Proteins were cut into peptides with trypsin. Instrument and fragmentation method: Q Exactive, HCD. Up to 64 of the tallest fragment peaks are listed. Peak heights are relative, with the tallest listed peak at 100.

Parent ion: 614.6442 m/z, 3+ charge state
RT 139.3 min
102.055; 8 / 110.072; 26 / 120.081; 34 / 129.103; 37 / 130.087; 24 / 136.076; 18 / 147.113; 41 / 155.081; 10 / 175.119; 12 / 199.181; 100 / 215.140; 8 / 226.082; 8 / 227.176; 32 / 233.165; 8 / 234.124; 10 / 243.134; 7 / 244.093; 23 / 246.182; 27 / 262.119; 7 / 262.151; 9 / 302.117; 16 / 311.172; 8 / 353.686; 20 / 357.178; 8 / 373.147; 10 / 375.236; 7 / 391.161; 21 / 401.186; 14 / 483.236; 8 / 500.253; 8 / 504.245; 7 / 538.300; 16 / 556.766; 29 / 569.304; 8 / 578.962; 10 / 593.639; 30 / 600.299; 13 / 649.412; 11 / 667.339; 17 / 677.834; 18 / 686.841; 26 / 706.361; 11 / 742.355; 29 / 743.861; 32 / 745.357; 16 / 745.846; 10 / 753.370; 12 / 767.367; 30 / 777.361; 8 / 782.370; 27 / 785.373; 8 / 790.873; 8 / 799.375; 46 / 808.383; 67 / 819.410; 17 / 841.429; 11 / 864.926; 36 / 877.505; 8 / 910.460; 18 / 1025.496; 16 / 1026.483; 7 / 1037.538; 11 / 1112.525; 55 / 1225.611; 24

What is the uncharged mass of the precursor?
Neutral mass: 1840.911 Da; formula: (m/z − 1.00728) × 3.

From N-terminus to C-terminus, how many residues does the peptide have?
Residues: 15.

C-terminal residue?
Arginine, written R.

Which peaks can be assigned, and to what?
102.055 -> imm(E) | 120.081 -> imm(F) | 136.076 -> imm(Y) | 175.119 -> y1 | 199.181 -> a2 | 215.140 -> LE-CO internal | 226.082 -> EN-H2O internal | 227.176 -> b2 | 234.124 -> NF-CO internal | 243.134 -> LE internal | 244.093 -> EN internal | 262.119 -> NF internal | 262.151 -> y2 | 357.178 -> LEN internal | 375.236 -> y3 | 391.161 -> ENF internal | 504.245 -> y8-H2O²⁺ | 538.300 -> y4 | 556.766 -> y9²⁺ | 600.299 -> b5-NH3 | 667.339 -> y5 | 677.834 -> y11-H2O²⁺ | 686.841 -> y11²⁺ | 743.861 -> y12²⁺ | 782.370 -> y6 | 799.375 -> y13-H2O²⁺ | 808.383 -> y13²⁺ | 864.926 -> y14²⁺ | 910.460 -> y7 | 1025.496 -> y8 | 1112.525 -> y9 | 1225.611 -> y10

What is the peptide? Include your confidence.
1. LLENFLSDKDEYLSR (confidence 90%)